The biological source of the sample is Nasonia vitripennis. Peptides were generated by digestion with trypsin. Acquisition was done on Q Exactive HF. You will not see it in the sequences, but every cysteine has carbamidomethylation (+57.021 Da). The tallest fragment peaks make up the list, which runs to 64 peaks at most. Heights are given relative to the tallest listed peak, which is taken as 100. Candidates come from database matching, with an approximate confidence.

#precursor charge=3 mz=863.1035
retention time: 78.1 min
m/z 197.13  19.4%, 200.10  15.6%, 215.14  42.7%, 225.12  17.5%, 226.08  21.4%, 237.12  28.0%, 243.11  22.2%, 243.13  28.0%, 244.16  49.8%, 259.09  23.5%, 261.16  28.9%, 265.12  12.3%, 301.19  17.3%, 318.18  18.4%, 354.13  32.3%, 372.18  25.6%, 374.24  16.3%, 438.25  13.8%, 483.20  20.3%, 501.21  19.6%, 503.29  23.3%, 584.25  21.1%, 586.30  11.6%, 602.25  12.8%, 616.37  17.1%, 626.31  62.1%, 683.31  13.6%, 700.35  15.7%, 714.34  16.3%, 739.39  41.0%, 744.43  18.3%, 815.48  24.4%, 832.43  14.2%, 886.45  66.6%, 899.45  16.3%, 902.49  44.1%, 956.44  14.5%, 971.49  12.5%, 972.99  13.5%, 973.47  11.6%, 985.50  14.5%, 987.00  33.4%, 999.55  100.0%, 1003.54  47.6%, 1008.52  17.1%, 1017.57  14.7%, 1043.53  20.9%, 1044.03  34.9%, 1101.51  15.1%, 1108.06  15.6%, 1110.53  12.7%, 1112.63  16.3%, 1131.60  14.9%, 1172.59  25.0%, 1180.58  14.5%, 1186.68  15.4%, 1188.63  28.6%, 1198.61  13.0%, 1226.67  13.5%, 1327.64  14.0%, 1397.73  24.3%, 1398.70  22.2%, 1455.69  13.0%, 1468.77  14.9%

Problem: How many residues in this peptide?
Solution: A total of 24 residues.

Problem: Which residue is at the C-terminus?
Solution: K, lysine.

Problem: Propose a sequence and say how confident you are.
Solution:
1) QNQFTVNASEAGNNILFIGMHGPK (0.90)

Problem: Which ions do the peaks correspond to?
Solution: 999.55 y9, 886.45 y8, 626.31 y6, 244.16 y2, 739.39 y7, 1397.73 y13, 243.11 b2, 226.08 b2-17, 501.21 b4-17, 301.19 y3, 1112.63 y10, 700.35 b6-18, 1468.77 y14, 438.25 y4, 1226.67 y11, 602.25 b5-17
Further peaks fit a co-eluting peptide: ELEELGERLEEAGGATSAQIELNK, charge 3, m/z 862.77; its peaks: 243.13 b2, 261.16 y2, 374.24 y3, 616.37 y5, 902.49 y8, 1003.54 y9, 1131.60 y11, 1188.63 y12, 1327.64 b11, 1455.69 b13